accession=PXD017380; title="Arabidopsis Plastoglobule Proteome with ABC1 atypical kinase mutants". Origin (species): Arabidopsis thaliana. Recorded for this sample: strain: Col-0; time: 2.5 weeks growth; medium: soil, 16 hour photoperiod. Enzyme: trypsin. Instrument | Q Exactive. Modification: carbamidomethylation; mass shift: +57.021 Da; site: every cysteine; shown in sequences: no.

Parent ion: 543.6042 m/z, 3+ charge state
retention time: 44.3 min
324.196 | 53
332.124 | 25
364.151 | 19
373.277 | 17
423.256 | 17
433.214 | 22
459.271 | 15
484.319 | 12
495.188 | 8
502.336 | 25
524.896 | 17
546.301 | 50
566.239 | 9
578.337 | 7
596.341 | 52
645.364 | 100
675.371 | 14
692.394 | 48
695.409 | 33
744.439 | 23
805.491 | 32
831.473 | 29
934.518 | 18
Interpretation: MAEYAEELW[Trp->Kynurenin]ELLK 90%
PTMs: oxidation to kynurenine on W9 | Chemical formula: C74H113N15O24S | Monoisotopic mass: 1627.7804 Da | Error: +6.4 ppm | Matched intensity: 30% | Cleavages seen: 6 of 12 | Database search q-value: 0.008 | Neutral mass: 1627.791 Da | Stretches of unproven order: M1-E3, A5-E6, W9-E10, L11-K13
Explained peaks: b3 at 332.124; int. AEY at 364.151; y3 at 373.277; y4-H2O at 484.319; b4 at 495.188; y5-NH3 at 675.371; y5 at 692.394; y6 at 805.491; y7 at 934.518